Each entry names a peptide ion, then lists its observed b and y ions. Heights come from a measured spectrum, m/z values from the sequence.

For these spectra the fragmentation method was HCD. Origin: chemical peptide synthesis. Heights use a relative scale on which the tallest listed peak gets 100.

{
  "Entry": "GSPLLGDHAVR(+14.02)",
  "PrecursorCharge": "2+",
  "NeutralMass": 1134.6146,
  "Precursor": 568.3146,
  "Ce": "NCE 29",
  "peak_list": [[145.061, 2, "b2"], [189.135, 5, "y1"], [242.114, 6, "b3"], [288.203, 1, "y2"], [334.677, 2, "y6(2+)"], [355.198, 10, "b4"], [359.240, 3, "y3"], [391.219, 13, "y7(2+)"], [447.761, 5, "y8(2+)"], [468.282, 6, "b5"], [496.299, 100, "y4"], [539.804, 3, "y10(2+)"], [611.326, 6, "y5"], [668.347, 48, "y6"], [777.389, 2, "b8"], [781.432, 33, "y7"], [894.516, 9, "y8"], [991.568, 4, "y9"]]
}

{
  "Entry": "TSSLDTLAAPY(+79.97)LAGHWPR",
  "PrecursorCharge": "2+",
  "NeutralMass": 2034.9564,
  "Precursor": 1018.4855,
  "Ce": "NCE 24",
  "peak_list": [[175.119, 2, "y1"], [272.172, 7, "y2"], [458.251, 3, "y3"], [504.230, 8, "b5"], [588.771, 2, "y9(2+)"], [605.278, 3, "b6"], [652.331, 3, "y5"], [718.362, 8, "b7"], [723.369, 3, "y6"], [766.874, 15, "y13(2+)"], [789.399, 17, "b8"], [860.436, 17, "b9"], [880.930, 5, "y15(2+)"], [924.446, 7, "y16(2+)"], [1176.535, 100, "y9"], [1247.572, 58, "y10"], [1318.609, 38, "y11"], [1431.693, 7, "y12"], [1532.741, 3, "y13"], [1764.799, 2, "b16"]]
}

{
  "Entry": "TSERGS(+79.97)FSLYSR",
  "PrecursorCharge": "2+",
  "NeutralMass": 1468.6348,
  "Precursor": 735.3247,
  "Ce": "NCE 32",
  "peak_list": [[175.119, 90, "y1"], [189.087, 16, "b2"], [262.151, 46, "y2"], [425.214, 59, "y3"], [474.231, 52, "b4"], [531.252, 23, "b5"], [538.298, 41, "y4"], [576.763, 23, "y9(2+)"], [625.330, 57, "y5"], [772.399, 100, "y6"], [1208.498, 20, "b10"]]
}

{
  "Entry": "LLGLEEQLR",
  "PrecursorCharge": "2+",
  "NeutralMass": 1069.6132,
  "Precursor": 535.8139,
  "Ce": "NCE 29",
  "peak_list": [[175.119, 3, "y1"], [227.175, 18, "b2"], [284.197, 12, "b3"], [288.203, 2, "y2"], [394.219, 2, "y6(2+)"], [416.262, 3, "y3"], [479.272, 7, "y8(2+)"], [545.304, 9, "y4"], [674.347, 22, "y5"], [787.431, 7, "y6"], [844.452, 100, "y7"], [957.536, 9, "y8"]]
}

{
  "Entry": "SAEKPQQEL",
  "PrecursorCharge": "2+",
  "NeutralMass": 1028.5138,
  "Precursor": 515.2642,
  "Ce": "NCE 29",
  "peak_list": [[132.102, 44, "y1"], [159.076, 100, "b2"], [261.145, 8, "y2"], [288.119, 19, "b3"], [321.166, 3, "b6(2+)"], [371.708, 3, "y6(2+)"], [385.196, 22, "b7(2+)"], [389.203, 10, "y3"], [416.214, 5, "b4"], [449.717, 9, "b8(2+)"], [513.267, 3, "b5"], [517.262, 2, "y4"], [614.314, 50, "y5"], [641.325, 40, "b6"], [742.409, 30, "y6"], [769.384, 49, "b7"], [871.452, 55, "y7"], [898.427, 33, "b8"], [942.489, 6, "y8"]]
}

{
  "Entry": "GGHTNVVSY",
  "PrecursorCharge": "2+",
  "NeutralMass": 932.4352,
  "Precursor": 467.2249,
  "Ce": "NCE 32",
  "peak_list": [[182.081, 100, "y1"], [252.109, 14, "b3"], [269.113, 80, "y2"], [283.638, 2, "b6(2+)"], [353.157, 15, "b4"], [368.182, 1, "y3"], [376.688, 2, "b8(2+)"], [467.200, 26, "b5"], [566.268, 65, "b6"], [665.337, 13, "b7"], [752.369, 3, "b8"]]
}

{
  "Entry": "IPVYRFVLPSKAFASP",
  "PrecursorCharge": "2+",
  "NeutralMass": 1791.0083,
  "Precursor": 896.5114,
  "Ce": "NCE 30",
  "peak_list": [[116.071, 6, "y1"], [203.103, 12, "y2"], [211.144, 9, "b2"], [310.213, 3, "b3"], [494.803, 2, "b8(2+)"], [543.329, 3, "b9(2+)"], [586.845, 2, "b10(2+)"], [629.377, 6, "b5"], [650.892, 4, "b11(2+)"], [686.411, 23, "b12(2+)"], [759.945, 14, "b13(2+)"], [776.445, 3, "b6"], [795.464, 11, "b14(2+)"], [804.425, 9, "y8"], [838.980, 20, "b15(2+)"], [839.969, 14, "y15(2+)"], [875.514, 49, "b7"], [988.598, 100, "b8"], [1085.651, 2, "b9"], [1172.683, 10, "b10"], [1300.778, 8, "b11"], [1371.815, 4, "b12"]]
}